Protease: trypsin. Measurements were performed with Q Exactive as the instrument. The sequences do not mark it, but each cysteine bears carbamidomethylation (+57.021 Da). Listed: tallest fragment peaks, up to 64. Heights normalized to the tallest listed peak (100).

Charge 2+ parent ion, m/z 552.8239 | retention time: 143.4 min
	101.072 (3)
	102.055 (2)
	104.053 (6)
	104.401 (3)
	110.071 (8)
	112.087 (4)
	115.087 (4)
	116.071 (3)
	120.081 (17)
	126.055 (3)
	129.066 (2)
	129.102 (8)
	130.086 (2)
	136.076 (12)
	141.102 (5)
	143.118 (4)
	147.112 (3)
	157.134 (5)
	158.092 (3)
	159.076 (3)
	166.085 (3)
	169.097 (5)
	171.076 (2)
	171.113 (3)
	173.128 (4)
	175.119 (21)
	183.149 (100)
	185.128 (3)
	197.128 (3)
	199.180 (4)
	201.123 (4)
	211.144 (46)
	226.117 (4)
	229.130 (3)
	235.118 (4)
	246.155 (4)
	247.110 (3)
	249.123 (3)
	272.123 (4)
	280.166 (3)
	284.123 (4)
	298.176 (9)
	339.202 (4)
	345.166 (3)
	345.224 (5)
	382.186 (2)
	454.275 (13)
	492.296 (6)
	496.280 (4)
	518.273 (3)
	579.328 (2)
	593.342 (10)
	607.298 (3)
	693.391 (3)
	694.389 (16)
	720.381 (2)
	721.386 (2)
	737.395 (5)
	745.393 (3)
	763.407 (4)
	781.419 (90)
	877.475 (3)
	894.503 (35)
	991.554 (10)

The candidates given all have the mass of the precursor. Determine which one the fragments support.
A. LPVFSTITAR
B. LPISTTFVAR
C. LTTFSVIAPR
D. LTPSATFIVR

Choice B (LPISTTFVAR). Count of matched b and y ions: 6 for A, 11 for B, 3 for C and 3 for D.

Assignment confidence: confident, 99%
Annotated peaks: 183.149 (a2); 781.419 (y7); 211.144 (b2); 894.503 (y8); 175.119 (y1); 120.081 (imm(F)); 694.389 (y6); 991.554 (y9); 593.342 (y5); 298.176 (internal PIS); 492.296 (y4); 345.224 (y3); 112.087 (imm(R-NH3)); 173.128 (internal IS-CO); 763.407 (y7-H2O); 246.155 (y2); 201.123 (internal IS); 496.280 (y9 2+); 143.118 (internal VA-CO); 158.092 (y1-NH3); 280.166 (internal PIS-H2O); 249.123 (internal TF); 229.130 (y2-NH3); 171.113 (internal VA); 877.475 (y8-NH3)
Likely also present: FPHPQLMPADPVM(+15.99)R, charge 3, m/z 551.27; its peaks: 382.186 (b3); 518.273 (y4); 607.298 (b5); 720.381 (b6)